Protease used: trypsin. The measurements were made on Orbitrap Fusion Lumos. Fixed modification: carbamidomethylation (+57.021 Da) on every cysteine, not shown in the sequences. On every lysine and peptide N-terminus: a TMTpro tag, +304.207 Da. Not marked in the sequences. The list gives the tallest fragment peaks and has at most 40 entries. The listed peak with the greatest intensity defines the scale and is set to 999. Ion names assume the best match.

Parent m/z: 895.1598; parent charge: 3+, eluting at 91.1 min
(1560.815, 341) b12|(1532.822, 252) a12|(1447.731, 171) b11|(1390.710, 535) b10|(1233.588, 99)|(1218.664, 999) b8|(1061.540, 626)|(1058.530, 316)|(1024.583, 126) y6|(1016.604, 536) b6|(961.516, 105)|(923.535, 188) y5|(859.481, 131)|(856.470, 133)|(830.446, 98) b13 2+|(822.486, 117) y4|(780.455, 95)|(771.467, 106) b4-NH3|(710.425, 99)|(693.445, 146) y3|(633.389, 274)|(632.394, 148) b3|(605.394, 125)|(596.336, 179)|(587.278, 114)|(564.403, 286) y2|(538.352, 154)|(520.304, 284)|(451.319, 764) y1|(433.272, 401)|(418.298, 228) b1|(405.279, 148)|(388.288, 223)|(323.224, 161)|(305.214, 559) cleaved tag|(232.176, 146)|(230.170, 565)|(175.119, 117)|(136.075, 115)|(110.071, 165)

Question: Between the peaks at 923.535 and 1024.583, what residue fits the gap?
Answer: Gap 101.048: threonine (T), residue mass 101.048.

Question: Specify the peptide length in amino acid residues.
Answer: Length: 19 residues.

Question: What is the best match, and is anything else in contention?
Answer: IVDRIDSDGDGLVTTEELK
P(correct): 99%

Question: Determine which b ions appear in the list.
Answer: b1, b3, b6, b8, b10, b11, b12 and b13.